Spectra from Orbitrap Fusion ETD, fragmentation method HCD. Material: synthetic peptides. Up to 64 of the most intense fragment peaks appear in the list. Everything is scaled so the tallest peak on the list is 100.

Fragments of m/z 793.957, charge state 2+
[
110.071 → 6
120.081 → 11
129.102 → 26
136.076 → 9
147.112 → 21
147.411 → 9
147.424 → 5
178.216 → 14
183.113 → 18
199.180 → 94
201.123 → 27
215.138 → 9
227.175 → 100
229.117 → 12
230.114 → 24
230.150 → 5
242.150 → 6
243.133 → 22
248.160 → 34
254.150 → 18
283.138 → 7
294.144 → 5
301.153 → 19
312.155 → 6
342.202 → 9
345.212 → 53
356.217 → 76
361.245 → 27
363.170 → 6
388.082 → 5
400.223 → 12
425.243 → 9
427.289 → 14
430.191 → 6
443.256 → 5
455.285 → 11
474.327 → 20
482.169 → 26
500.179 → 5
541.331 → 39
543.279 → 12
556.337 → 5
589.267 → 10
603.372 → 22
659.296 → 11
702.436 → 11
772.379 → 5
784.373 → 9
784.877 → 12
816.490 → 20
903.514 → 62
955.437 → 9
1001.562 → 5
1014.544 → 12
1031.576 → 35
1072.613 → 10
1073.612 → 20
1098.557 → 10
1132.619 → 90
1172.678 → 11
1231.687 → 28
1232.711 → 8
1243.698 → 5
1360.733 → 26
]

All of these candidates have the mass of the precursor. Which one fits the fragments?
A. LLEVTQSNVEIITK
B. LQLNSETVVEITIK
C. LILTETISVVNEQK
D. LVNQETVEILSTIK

Candidate A: LLEVTQSNVEIITK. Count the b and y ions that match: 15 for A, 8 for B, 3 for C and 3 for D.

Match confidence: 0.99
Matched peaks: y1-H2O at 129.10, y1 at 147.11, internal-VT-H2O at 183.11, a2 at 199.18, internal-VT at 201.12, internal-IT at 215.14, b2 at 227.18, internal-EV at 229.12, internal-TQ at 230.11, y2-H2O at 230.15, internal-LE at 243.13, y2 at 248.16, internal-SNV-H2O at 283.14, internal-SNV at 301.15, internal-LEV at 342.20, b3 at 356.22, y3 at 361.25, a4 at 427.29, internal-SNVE at 430.19, y8-H2O 2+ at 443.26, b4 at 455.29, y4 at 474.33, b5 at 556.34, y5 at 603.37, y6 at 702.44, y8 at 903.51, y9-NH3 at 1014.54, y9 at 1031.58, y10 at 1132.62, y11 at 1231.69, y11 isotope at 1232.71, y12 at 1360.73